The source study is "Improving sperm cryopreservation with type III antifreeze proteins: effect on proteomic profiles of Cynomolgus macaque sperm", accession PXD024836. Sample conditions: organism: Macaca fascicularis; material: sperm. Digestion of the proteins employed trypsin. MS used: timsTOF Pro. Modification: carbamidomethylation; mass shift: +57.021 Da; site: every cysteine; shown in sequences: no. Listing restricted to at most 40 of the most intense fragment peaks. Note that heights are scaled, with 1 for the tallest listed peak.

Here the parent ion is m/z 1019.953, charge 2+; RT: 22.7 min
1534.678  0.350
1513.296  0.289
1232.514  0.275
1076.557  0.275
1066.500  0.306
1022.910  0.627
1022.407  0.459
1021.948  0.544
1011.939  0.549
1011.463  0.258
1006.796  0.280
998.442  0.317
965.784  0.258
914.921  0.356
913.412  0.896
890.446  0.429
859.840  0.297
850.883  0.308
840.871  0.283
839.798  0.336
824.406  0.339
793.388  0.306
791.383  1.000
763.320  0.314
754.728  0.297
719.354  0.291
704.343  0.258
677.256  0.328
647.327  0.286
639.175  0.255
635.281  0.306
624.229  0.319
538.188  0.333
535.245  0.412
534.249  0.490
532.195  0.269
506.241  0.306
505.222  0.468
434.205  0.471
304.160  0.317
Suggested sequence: NVQYEQSDGQVSGLTEER
Certainty: 90%
Alternatives: none
Mods: none; Formula: C83H131N25O35; Calculated monoisotopic mass: 2037.9239 Da; Bonds covered: 8 of 17; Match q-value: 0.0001; Measured neutral mass: 2037.891 Da; Residues the ladder does not order: N1-V2, Q3-Y4, E5-Q10, T15-E16, E17-R18
Marked peaks:
1534.678  0.350 = y14
1513.296  0.289 = unknown
1232.514  0.275 = unknown
1076.557  0.275 = unknown
1066.500  0.306 = unknown
1022.910  0.627 = unknown
1022.407  0.459 = unknown
1021.948  0.544 = unknown
1011.939  0.549 = unknown
1011.463  0.258 = prec-NH3++
1006.796  0.280 = unknown
998.442  0.317 = unknown
965.784  0.258 = unknown
914.921  0.356 = unknown
913.412  0.896 = y16++
890.446  0.429 = y8
859.840  0.297 = unknown
850.883  0.308 = unknown
840.871  0.283 = y15-NH3++
839.798  0.336 = unknown
824.406  0.339 = unknown
793.388  0.306 = unknown
791.383  1.000 = y7
763.320  0.314 = unknown
754.728  0.297 = unknown
719.354  0.291 = unknown
704.343  0.258 = y6
677.256  0.328 = unknown
647.327  0.286 = y5
639.175  0.255 = unknown
635.281  0.306 = unknown
624.229  0.319 = unknown
538.188  0.333 = unknown
535.245  0.412 = unknown
534.249  0.490 = y4
532.195  0.269 = unknown
506.241  0.306 = unknown
505.222  0.468 = unknown
434.205  0.471 = unknown
304.160  0.317 = y2